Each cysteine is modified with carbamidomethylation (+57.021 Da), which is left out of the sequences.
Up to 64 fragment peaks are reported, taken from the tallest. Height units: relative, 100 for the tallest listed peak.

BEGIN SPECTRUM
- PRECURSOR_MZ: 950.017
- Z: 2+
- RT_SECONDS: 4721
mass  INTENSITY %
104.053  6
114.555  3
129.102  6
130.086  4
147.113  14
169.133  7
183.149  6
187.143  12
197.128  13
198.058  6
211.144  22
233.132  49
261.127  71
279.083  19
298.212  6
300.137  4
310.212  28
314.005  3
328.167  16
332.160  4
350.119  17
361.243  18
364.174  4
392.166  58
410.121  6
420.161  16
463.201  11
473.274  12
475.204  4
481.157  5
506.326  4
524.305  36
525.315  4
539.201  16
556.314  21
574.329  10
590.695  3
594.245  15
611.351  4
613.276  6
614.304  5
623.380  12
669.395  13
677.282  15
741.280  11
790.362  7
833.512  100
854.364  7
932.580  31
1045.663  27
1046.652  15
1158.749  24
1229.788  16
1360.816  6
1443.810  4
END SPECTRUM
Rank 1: M[Oxidation]LMM[Oxidation]MALLVPLVYTIK
P(correct): 0.95
Not ruled out: none
Modified residues: oxidation on M1 and oxidation on M4
Molecular formula: C87H151N17O21S4
Monoisotopic mass: 1898.0153 Da
Backbone bonds with an ion: 12 of 15
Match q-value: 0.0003
Protein's organism: Homo sapiens
Neutral mass: 1898.019 Da
Order taken from the database: M1-L2, P10-L11, T14-I15
Ion assignments: 147.113: y1, 361.243: y3, 524.305: y4, 623.380: y5, 833.512: y7, 932.580: y8, 1045.663: y9, 1158.749: y10, 1229.788: y11, 1360.816: y12, 261.127: b2, 392.166: b3, 539.201: b4, 741.280: b6, 854.364: b7, 129.102: y1-H2O, 130.086: y1-NH3, 197.128: b2-CH4SO, 328.167: b3-CH4SO, 475.204: b4-CH4SO, 677.282: b6-CH4SO, 790.362: b7-CH4SO, 233.132: a2, 364.174: a3, 183.149: PL-CO internal, 211.144: PL internal, 279.083: MM[Oxidation] internal, 298.212: ALL internal, 310.212: LVP internal, 350.119: M[Oxidation]MA internal, 410.121: MM[Oxidation]M internal, 463.201: M[Oxidation]MAL internal, 473.274: PLVY internal, 481.157: MM[Oxidation]MA internal, 104.053: immonium M

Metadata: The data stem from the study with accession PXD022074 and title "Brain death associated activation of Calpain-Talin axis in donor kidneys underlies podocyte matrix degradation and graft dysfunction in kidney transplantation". The sample was taken from Homo sapiens. Digestion was done with trypsin. Measured on Q Exactive HF.